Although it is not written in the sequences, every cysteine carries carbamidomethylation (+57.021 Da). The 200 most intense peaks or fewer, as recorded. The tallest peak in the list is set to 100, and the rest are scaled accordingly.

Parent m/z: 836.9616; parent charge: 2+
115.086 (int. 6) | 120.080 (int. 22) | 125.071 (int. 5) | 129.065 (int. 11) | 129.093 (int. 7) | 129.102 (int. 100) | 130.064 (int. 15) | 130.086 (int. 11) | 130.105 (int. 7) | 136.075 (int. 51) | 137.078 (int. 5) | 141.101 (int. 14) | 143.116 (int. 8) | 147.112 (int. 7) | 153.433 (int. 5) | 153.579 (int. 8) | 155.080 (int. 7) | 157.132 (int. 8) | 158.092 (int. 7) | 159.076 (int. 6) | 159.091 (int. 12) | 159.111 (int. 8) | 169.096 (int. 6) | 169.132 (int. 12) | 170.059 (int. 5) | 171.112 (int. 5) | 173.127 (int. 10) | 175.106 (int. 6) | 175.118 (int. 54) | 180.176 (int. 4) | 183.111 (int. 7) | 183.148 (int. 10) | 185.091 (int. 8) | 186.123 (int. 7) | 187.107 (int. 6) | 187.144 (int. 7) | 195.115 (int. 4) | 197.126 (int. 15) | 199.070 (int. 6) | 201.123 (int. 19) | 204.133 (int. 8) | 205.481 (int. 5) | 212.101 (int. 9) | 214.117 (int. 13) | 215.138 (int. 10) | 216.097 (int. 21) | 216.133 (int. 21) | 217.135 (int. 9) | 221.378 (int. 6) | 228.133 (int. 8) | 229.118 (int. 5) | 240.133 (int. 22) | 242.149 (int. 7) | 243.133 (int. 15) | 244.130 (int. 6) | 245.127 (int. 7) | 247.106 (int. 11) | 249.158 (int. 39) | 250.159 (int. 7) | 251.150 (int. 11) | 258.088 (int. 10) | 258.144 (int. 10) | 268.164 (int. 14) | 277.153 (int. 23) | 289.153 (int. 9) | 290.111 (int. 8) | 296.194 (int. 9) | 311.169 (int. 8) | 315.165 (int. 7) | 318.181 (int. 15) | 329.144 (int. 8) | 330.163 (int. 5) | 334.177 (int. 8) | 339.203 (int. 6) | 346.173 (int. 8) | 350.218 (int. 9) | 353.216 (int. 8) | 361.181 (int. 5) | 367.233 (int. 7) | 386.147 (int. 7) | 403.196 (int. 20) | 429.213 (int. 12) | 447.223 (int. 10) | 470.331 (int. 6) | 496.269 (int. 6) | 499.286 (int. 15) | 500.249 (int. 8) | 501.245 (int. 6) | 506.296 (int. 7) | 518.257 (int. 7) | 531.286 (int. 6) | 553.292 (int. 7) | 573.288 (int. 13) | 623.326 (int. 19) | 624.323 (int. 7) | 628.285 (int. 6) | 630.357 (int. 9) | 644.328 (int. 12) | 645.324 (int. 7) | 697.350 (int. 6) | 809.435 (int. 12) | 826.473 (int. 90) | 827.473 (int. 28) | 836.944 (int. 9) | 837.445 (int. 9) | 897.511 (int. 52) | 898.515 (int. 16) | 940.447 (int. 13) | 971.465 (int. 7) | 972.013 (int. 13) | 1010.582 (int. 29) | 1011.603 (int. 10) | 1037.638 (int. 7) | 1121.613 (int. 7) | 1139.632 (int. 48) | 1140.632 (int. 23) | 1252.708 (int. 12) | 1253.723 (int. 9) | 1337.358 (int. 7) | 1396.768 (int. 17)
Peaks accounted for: y1 +R = 175.118 | y3 +AD = 361.181 | y5 +GL = 531.286 | y6 +V = 630.357 | y8 +PV = 826.473 | y9 +A = 897.511 | y10 +L = 1010.582 | y11 +E = 1139.632 | y12 +I = 1252.708 | y14 +GS = 1396.768 | b2 +LY = 277.153 | b3 +G = 334.177 | y1-17 = 158.092 | y8-17 = 809.435 | y11-18 = 1121.613 | b4-18 = 403.196 | b6-18 = 645.324 | a2 = 249.158 | int. GSI-18 = 240.133 | int. GLA = 242.149 | int. GSI = 258.144 | int. APV = 268.164 | int. PVV = 296.194 | int. SIE = 330.163 | int. PVVG = 353.216 | int. APVV = 367.233 | imm Y = 136.075 | imm Y+i = 137.078 | a2+i = 250.159 | y8+i = 827.473 | y9+i = 898.515 | y11+i = 1140.632
Best candidate: LYGSIELAPVVGLADR [firm]
PTMs: none
Chemical formula: C76H125N19O23
Theoretical neutral mass: 1671.9196 Da
Protein: ATP phosphoribosyltransferase (hisG, A0A0K2G8S0)
Location: 142-157

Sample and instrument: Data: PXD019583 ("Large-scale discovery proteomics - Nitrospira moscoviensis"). Material from Nitrospira moscoviensis was analysed. Recorded for this sample: run type: fraction series; strain: M-1; genome: NZ_CP011801.1; material: cells; medium: NOB mineral salts medium with nitrite; setting: membrane bioreactor, steady state; extract: soluble protein fraction, high pH reversed-phase fractionated; fraction: high pH fraction 6. The protease here was trypsin. The peptides were measured on Q Exactive.